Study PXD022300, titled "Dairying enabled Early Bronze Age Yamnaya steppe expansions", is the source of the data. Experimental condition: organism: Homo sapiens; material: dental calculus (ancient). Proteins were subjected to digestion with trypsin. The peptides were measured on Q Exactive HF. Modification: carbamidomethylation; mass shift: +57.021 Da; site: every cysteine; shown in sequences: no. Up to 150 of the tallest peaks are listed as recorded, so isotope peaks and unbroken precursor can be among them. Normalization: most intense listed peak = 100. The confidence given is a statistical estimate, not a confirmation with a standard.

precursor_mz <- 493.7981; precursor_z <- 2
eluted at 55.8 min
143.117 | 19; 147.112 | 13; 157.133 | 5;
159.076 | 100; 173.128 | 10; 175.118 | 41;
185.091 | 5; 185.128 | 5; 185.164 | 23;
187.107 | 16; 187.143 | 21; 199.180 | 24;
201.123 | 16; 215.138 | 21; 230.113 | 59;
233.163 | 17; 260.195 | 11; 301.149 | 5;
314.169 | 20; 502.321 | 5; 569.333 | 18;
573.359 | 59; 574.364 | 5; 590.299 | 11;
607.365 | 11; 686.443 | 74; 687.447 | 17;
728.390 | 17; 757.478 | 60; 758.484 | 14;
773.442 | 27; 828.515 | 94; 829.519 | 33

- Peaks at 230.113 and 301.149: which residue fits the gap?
  The separation is 71.036, consistent with alanine (A) at residue mass 71.037.

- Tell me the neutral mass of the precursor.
  985.582 Da. Working: subtract the proton mass 1.00728 from the m/z, then multiply by 2.

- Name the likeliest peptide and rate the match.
  #1 SAAALAELLK: 0.99

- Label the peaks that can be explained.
  159.076: b2
828.515: y8
686.443: y6
757.478: y7
230.113: b3
573.359: y5
829.519: y8 13C
314.169: int(LAE)
687.447: y6 13C
758.484: y7 13C
147.112: y1
260.195: y2
301.149: b4
574.364: y5 13C
157.133: int(AL-CO)
502.321: y4
185.128: int(AL)

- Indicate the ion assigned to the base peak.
  The ion at m/z 159.076 is b2, corresponding to the first 2 residues (SA), charge 1+.

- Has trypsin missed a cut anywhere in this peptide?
  No missed cleavages.

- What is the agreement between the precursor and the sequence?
  Theoretical m/z = 493.7977, thus error = +0.9 ppm.

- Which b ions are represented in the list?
  b2, b3 and b4.